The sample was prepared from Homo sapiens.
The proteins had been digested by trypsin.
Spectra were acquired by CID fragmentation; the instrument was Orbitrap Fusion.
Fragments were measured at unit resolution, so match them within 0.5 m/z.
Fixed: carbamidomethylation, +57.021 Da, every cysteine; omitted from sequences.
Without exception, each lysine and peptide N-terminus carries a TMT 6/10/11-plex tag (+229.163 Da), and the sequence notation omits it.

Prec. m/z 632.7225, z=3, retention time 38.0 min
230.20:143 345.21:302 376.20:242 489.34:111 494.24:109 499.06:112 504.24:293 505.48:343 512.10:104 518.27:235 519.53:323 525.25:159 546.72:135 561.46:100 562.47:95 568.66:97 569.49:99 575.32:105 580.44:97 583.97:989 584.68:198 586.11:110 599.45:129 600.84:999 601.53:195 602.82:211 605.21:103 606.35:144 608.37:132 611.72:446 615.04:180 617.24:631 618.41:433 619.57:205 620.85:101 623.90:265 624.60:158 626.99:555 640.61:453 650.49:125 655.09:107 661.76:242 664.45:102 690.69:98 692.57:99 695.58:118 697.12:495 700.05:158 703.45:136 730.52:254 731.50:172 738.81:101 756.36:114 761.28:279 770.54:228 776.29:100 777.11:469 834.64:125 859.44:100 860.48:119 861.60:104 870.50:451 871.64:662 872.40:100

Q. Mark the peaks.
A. 583.97 (b6++); 617.24 (y3+); 626.99 (p-H2O+++); 697.12 (b8++); 640.61 (b7++); 519.53 (b5++); 345.21 (b1+); 504.24 (y2+); 730.52 (y4+); 376.20 (y1+); 499.06 (y6++); 859.44 (y5+)

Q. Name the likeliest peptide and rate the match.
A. DKPTHEILQK
Probability: 0.99
Close rivals: none

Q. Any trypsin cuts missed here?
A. Zero missed sites.